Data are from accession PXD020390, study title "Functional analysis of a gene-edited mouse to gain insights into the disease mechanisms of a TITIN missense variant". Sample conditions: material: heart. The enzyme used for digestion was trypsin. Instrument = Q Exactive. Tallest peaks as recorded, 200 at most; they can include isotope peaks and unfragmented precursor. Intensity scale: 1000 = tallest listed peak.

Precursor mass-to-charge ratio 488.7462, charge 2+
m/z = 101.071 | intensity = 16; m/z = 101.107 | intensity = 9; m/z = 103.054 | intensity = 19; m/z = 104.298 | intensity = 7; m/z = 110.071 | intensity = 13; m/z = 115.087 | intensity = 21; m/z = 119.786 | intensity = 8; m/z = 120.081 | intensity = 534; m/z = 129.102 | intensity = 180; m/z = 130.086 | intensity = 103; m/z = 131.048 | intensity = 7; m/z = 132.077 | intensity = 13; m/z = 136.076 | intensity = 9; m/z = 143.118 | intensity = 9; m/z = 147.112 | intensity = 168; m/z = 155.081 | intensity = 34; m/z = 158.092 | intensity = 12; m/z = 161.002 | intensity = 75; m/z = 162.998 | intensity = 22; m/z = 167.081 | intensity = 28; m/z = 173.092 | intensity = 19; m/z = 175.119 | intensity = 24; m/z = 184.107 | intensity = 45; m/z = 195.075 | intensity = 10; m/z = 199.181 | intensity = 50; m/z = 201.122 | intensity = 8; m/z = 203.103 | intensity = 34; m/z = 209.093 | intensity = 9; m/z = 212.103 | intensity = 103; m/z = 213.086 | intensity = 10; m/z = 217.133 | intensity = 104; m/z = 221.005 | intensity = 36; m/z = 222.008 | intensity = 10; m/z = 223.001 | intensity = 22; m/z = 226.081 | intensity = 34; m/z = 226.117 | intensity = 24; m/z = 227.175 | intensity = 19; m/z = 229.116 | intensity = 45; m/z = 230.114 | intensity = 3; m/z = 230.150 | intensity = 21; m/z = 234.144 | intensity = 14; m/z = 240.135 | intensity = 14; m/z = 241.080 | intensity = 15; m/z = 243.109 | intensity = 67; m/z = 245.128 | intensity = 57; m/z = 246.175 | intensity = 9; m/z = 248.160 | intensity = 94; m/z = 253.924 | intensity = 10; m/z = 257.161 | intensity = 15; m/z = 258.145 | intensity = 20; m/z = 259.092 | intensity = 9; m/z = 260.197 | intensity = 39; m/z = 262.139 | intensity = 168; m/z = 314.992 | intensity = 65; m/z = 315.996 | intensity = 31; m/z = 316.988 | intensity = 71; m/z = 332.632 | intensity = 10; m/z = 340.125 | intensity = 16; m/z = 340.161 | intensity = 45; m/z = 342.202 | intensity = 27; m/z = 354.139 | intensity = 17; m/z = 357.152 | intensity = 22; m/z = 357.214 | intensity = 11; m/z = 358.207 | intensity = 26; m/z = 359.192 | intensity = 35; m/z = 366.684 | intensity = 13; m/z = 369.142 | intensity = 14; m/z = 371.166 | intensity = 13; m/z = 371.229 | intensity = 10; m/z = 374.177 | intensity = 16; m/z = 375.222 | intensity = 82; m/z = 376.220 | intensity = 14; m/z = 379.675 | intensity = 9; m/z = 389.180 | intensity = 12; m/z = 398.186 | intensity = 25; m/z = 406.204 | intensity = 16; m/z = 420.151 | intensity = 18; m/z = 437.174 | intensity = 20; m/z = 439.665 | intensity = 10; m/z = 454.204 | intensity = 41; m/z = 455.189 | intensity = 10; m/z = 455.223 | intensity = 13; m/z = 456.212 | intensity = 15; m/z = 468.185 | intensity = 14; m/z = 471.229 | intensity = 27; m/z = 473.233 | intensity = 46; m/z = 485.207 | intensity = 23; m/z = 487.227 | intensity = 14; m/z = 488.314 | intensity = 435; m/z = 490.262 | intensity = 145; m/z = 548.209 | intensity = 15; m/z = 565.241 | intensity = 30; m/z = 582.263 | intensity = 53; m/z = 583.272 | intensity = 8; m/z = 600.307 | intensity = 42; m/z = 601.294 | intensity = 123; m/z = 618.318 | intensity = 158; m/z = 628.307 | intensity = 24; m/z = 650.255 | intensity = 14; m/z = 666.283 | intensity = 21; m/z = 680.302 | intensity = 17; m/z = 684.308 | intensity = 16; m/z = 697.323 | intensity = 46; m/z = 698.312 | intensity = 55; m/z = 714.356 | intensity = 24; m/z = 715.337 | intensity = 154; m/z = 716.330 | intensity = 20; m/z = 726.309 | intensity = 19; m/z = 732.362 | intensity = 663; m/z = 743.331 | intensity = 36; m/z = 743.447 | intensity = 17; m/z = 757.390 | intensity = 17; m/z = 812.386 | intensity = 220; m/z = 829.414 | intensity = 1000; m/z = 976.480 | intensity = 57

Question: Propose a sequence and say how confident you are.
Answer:
1. FPNQNQTK	99%

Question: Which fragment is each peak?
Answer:
101.071: immonium Q
101.107: immonium K
120.081: immonium F
129.102: y1-H2O
130.086: y1-NH3
147.112: y1
184.107: internal-PN-CO
212.103: internal-PN
217.133: a2
230.114: internal-QT
230.150: y2-H2O
243.109: internal-NQ
245.128: b2
248.160: y2
340.161: internal-PNQ
357.152: internal-NQN
358.207: y3-H2O
359.192: y3-NH3
366.684: y6^2+
371.166: internal-QNQ
376.220: y3
406.204: y7-H2O^2+
454.204: internal-PNQN
473.233: y4-NH3
485.207: internal-NQNQ
582.263: internal-PNQNQ
600.307: y5-H2O
601.294: y5-NH3
618.318: y5
714.356: y6-H2O
715.337: y6-NH3
732.362: y6
812.386: y7-NH3
829.414: y7
976.480: precursor

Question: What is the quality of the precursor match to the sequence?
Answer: The theoretical value, m/z 488.7460, yields a relative error of +0.5 ppm.

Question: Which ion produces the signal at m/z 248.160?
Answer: m/z 248.160 is assigned as y2, that is, the last 2 residues (TK), charge 1+.